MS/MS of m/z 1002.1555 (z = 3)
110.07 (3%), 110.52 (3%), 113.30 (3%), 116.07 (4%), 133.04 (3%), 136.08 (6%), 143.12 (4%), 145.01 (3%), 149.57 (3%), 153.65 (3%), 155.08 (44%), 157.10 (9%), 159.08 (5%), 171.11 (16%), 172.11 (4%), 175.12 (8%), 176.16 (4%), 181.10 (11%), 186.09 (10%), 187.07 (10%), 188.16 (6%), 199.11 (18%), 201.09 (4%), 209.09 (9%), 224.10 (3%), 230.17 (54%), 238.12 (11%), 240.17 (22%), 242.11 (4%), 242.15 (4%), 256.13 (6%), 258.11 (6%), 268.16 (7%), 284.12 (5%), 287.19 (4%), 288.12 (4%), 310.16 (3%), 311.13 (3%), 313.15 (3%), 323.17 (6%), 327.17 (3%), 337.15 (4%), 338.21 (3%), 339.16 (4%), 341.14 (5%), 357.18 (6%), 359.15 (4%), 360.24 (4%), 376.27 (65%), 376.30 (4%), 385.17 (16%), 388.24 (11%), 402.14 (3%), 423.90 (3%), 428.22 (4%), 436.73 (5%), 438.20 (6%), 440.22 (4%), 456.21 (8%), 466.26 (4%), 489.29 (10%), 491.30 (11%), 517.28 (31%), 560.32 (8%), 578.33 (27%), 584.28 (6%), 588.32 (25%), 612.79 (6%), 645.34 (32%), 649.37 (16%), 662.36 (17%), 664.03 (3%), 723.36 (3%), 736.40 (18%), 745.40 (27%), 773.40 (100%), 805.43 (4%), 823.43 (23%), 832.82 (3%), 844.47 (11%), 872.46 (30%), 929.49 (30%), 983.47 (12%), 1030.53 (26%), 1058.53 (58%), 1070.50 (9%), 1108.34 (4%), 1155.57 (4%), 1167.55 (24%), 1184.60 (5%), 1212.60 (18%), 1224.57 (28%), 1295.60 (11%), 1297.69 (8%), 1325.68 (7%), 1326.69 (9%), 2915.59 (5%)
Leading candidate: [+229.1629]-GTEAGQVGEPGIPTGEAGPSC[+57.0215]SSASDK[+229.1629], 0.99
Modifications: a TMT 6/10/11-plex tag on the N-terminus, carbamidomethylation on C21 and a TMT 6/10/11-plex tag on K27
Intensity explained: 85%
Bonds covered: 23 of 26
Protein match: Protein phosphatase 1G (PPM1G, O15355)
Residues: 221-247
Taxon: Homo sapiens
Neutral mass: 3003.445 Da
Residues the ladder does not order: P13-E16
Peaks accounted for: 376.27 (y1), 491.30 (y2), 578.33 (y3), 649.37 (y4), 736.40 (y5), 823.43 (y6), 983.47 (y7), 1070.50 (y8), 1167.55 (y9), 584.28 (y9^2), 1224.57 (y10), 612.79 (y10^2), 1295.60 (y11), 287.19 (b1), 388.24 (b2), 517.28 (b3), 588.32 (b4), 645.34 (b5), 773.40 (b6), 872.46 (b7), 929.49 (b8), 1058.53 (b9), 1155.57 (b10), 1212.60 (b11), 1325.68 (b12), 560.32 (y3-H2O), 805.43 (y6-H2O), 360.24 (a2), 489.29 (a3), 745.40 (a6), 844.47 (a7), 1030.53 (a9), 1184.60 (a11), 1297.69 (a12), 143.12 (internal GI-CO), 155.08 (internal PG), 157.10 (internal VG), 159.08 (internal TG), 171.11 (internal GI), 181.10 (internal PT-H2O), 186.09 (internal GQ), 187.07 (internal GE), 199.11 (internal PT), 201.09 (internal EA), 224.10 (internal GPS-H2O), 238.12 (internal PTG-H2O), 242.11 (internal GPS), 256.13 (internal PTG), 258.11 (internal EAG), 268.16 (internal PGI), 284.12 (internal GEP), 288.12 (internal TGE), 313.15 (internal AGPS), 341.14 (internal GEPG), 359.15 (internal TEAG), 385.17 (internal PTGE), 402.14 (internal GPSC[+57.0215]), 456.21 (internal PTGEA), 466.26 (internal PGIPT), 133.04 (immonium C(cam)), 230.17 (cleaved tag), 1326.69 (b12 13C)

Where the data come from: Sample from Homo sapiens. Sample details: strain: KKU-100; material: biliary tract cancer cells; extract: whole proteome. Digestion protease: trypsin. Recorded on Q Exactive.